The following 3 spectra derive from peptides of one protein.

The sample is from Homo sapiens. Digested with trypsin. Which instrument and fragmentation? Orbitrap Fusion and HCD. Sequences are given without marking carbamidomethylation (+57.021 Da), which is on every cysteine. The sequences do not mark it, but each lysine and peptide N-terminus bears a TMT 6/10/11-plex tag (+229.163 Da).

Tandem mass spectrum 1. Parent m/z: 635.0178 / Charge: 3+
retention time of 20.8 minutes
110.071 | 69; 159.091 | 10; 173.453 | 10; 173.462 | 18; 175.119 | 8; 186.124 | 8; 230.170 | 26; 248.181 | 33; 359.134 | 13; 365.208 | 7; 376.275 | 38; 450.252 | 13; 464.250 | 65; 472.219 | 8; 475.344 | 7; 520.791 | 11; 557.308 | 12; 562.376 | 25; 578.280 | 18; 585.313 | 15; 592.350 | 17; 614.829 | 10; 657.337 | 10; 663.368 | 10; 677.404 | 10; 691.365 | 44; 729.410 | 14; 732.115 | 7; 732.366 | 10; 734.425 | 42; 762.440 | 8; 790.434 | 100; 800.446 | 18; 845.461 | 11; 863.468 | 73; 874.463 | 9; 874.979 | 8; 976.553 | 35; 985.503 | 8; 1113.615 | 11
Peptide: STCLVHIEGDSVK (very high)
Assigned peaks:
110.071 → Imm-H
230.170 → cleaved tag
376.275 → y1
464.250 → b6 2+
475.344 → y2
520.791 → b7 2+
557.308 → y8 2+
562.376 → y3
578.280 → b3
585.313 → b8 2+
663.368 → a4
677.404 → y4
691.365 → b4
734.425 → y5
762.440 → a5
790.434 → b5
845.461 → y6-H2O
863.468 → y6
976.553 → y7
1113.615 → y8

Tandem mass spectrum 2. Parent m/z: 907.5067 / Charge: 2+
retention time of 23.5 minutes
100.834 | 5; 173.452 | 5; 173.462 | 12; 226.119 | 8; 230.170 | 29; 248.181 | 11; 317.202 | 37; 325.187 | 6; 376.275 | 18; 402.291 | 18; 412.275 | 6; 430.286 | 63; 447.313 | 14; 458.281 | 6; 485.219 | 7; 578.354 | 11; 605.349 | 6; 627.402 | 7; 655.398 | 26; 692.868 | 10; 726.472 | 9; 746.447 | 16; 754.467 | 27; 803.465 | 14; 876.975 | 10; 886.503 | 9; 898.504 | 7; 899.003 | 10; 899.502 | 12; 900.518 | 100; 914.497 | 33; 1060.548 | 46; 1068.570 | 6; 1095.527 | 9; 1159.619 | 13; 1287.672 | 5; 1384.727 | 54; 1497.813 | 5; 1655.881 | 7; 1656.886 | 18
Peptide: SLPQVCPGPAMAK (very high)
Assigned peaks:
226.119 → int. PQ
230.170 → cleaved tag
317.202 → b1
325.187 → int. PQV
376.275 → y1
402.291 → a2
412.275 → b2-H2O
430.286 → b2
447.313 → y2
485.219 → int. PQVC
578.354 → y3
627.402 → a4
655.398 → b4
692.868 → y11 2+
726.472 → a5
746.447 → y5
754.467 → b5
803.465 → y6
886.503 → a6
898.504 → p-H2O 2+
899.003 → p-H2O 2+ isotope
899.502 → p-H2O 2+ 2nd isotope
900.518 → y7
914.497 → b6
1060.548 → y8
1068.570 → b8
1159.619 → y9
1287.672 → y10
1384.727 → y11
1497.813 → y12

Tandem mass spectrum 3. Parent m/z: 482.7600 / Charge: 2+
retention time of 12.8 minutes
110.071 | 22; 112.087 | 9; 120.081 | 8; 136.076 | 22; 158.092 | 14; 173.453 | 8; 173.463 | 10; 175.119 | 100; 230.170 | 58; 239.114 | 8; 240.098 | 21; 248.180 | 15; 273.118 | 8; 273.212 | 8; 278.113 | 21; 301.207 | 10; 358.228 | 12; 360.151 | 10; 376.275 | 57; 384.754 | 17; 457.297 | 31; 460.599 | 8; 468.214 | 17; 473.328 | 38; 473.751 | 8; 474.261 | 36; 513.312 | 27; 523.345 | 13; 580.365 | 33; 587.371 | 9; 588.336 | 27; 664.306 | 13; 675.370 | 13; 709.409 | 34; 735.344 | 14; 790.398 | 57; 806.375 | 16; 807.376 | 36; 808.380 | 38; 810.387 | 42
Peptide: AGVMSDR (very high)
Assigned peaks:
112.087 → Imm-R-NH3
158.092 → y1-NH3
175.119 → y1
230.170 → cleaved tag
273.118 → y2-NH3
273.212 → a1
301.207 → b1
358.228 → b2
360.151 → y3-NH3
457.297 → b3
473.751 → p-H2O 2+
588.336 → b4
664.306 → y6
675.370 → b5
790.398 → b6

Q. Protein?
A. IQ domain-containing protein N (IQCN, Q9H0B3).

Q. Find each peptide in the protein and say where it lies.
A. STCLVHIEGDSVK (268-280), SLPQVCPGPAMAK (440-452), AGVMSDR (1011-1017).

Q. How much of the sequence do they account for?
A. 3% (33 of 1180 residues).